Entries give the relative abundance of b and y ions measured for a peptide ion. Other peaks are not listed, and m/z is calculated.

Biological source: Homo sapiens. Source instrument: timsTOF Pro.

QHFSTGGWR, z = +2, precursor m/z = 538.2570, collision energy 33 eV
> 810.389;86 = y7
> 663.321;84 = y6
> 576.289;100 = y5
> 418.220;74 = y3
> 361.198;83 = y2

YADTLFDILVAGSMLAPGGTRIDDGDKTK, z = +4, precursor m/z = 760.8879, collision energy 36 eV
> 1108.091;66 = y22^2
> 1052.530;37 = b9
> 1051.549;67 = y21^2
> 995.007;30 = y20^2
> 945.473;100 = y19^2
> 939.446;34 = b8
> 909.954;24 = y18^2
> 826.362;24 = b7
> 772.407;73 = y15^2
> 715.865;81 = y14^2
> 711.335;51 = b6
> 680.347;56 = y13^2
> 663.331;20 = y6
> 603.310;35 = y11^2
> 564.266;39 = b5
> 451.182;17 = b4
> 350.135;85 = b3
> 235.108;50 = b2

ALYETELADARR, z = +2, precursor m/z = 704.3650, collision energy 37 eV
> 1233.611;30 = b11
> 1060.538;51 = y9
> 931.496;72 = y8
> 830.448;74 = y7
> 820.409;76 = b7
> 707.325;49 = b6
> 578.282;99 = b5
> 402.257;100 = y3

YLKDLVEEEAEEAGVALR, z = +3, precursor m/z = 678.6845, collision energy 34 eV
> 1319.637;49 = b11
> 1173.575;32 = y11
> 1119.557;26 = b9
> 990.514;43 = b8
> 915.489;44 = y9
> 861.472;39 = b7
> 844.452;39 = y8
> 732.429;26 = b6
> 715.410;44 = y7
> 595.801;98 = b10^2
> 586.367;54 = y6
> 560.282;100 = b9^2
> 520.277;48 = b4
> 515.330;43 = y5
> 458.309;50 = y4
> 422.730;59 = y8^2
> 359.240;54 = y3

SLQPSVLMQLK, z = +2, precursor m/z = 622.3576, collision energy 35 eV
> 915.533;51 = y8
> 818.480;29 = y7
> 731.448;55 = y6
> 725.419;44 = b7
> 632.380;100 = y5
> 519.296;72 = y4
> 388.255;28 = y3
> 329.182;78 = b3
> 201.123;69 = b2

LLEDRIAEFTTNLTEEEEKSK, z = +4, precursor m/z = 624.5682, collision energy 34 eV
> 1188.626;64 = b10
> 1087.578;74 = b9
> 940.510;70 = b8
> 878.410;48 = y7
> 749.368;73 = y6
> 627.346;100 = b5
> 620.325;98 = y5

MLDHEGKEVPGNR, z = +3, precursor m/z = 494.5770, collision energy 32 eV
> 985.506;14 = y9
> 856.464;42 = y8
> 811.377;47 = b7
> 799.442;46 = y7
> 683.282;44 = b6
> 671.347;35 = y6
> 626.260;39 = b5
> 542.305;57 = y5
> 497.218;52 = b4
> 493.257;37 = y9^2
> 443.236;100 = y4
> 346.183;54 = y3